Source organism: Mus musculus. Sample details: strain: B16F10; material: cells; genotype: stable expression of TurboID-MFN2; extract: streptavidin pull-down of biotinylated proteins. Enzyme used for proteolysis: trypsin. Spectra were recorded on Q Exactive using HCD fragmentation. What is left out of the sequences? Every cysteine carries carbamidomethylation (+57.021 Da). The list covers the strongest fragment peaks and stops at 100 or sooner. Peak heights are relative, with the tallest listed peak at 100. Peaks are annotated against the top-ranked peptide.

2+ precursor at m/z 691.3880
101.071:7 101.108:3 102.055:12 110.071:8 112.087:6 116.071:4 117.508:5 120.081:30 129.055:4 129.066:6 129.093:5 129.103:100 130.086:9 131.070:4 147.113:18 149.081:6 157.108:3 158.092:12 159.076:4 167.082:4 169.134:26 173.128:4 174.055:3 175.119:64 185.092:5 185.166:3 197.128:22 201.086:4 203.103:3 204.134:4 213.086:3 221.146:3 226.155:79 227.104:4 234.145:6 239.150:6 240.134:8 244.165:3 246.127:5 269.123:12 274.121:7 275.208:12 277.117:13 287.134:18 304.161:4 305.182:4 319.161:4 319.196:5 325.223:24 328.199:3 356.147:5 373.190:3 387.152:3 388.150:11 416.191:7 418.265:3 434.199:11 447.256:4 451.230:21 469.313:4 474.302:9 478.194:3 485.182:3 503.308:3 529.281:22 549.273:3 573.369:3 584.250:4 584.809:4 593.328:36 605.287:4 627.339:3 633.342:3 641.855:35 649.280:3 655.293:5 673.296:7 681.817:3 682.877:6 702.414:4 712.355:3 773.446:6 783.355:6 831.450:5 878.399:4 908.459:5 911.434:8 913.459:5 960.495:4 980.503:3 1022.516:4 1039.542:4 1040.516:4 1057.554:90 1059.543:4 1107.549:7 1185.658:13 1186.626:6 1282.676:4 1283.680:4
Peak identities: y1 +K (147.113); y2 +K (275.208); y4 +AQ (474.302); y5 +V (573.369); y6 +E (702.414); y7 +E (831.450); y8 +E (960.495); y9 +P (1057.554); y9++ (529.281); y10 +K (1185.658); y10++ (593.328); y11 +P (1282.676); y11++ (641.855); b2 +VP (197.128); b3 +K (325.223); b8 (908.459); b10 +AQ (1107.549); y1-H2O (129.103); y1-NH3 (130.086); y9-H2O (1039.542); y9-NH3 (1040.516); y10-NH3++ (584.809); y11-NH3++ (633.342); a2 (169.134); prec-NH3++ (682.877); internal-AQK (328.199); internal-PEE (356.147); internal-PEEEVA (655.293); imm(Q) (101.071); imm(K) (101.108); imm(E) (102.055); y11 iso1 (1283.680)
Plausible peptides: {"VPKPEEEVAQKK": "near certain"}
Modified residues: none; Formula: C61H104N16O20; Matched intensity: 49%; Bond coverage: 10 of 11; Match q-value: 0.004; Measured neutral mass: 1380.761 Da; Specificity: one end was not made by the enzyme; Residues the ladder does not order: A9-Q10